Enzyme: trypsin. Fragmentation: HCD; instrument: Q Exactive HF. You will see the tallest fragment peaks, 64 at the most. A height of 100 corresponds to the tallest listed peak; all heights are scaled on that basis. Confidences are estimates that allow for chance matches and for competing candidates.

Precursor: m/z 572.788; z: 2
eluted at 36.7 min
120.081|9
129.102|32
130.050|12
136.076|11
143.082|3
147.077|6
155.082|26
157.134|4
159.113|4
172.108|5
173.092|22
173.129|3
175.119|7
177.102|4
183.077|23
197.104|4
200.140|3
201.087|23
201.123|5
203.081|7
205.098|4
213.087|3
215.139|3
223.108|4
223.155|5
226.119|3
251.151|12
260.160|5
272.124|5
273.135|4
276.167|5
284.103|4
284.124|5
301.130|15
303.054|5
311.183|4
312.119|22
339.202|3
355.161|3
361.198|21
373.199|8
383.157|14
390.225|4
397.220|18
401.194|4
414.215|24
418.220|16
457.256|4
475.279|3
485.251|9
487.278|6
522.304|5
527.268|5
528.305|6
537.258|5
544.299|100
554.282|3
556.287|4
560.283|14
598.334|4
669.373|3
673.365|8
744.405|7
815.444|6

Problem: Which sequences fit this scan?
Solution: EAEAAIYHLQ
Assignment confidence: 99%

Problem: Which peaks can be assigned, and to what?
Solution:
y1-17 130.050
immonium Y 136.076
y1 147.077
a2 173.092
b2-18 183.077
b2 201.087
y2 260.160
int(AEA) 272.124
b3-18 312.119
b4-18 383.157
y3 397.220
int(IYH) 414.215
int(AIYH) 485.251
y4 560.283
y5 673.365
y6 744.405
y7 815.444

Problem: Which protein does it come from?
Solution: Pyruvate kinase PKM (PKM, P14618), residues 384 to 393.

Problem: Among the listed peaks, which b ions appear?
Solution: b2.